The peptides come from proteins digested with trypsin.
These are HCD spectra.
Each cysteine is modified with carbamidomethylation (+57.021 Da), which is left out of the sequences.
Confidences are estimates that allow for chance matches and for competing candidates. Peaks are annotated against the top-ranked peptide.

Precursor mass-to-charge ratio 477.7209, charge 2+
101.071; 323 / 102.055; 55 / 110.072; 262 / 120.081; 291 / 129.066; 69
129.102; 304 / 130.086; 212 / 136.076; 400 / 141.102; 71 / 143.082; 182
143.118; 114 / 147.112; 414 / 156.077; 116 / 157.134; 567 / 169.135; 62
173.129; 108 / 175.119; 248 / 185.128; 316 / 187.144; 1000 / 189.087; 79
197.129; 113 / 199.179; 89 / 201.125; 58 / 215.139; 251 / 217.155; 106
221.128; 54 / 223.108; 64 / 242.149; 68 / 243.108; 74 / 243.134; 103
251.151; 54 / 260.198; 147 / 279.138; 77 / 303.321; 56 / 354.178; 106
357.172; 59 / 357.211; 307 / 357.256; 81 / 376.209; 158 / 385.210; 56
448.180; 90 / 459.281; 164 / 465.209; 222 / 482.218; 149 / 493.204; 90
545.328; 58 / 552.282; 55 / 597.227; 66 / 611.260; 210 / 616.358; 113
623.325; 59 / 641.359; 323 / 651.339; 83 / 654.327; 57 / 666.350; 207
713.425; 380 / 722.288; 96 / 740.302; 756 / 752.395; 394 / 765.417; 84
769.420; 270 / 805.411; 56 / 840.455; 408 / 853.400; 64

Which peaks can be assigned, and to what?
175.119,y1
482.218,y3
611.260,y4
740.302,y5
215.139,b2
722.288,y5-H2O
197.129,b2-H2O
187.144,a2
102.055,imm E
120.081,imm F

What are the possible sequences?
TIEEFCR
Confidence: very strong

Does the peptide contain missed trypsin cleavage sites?
No site was missed.

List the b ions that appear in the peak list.
b2.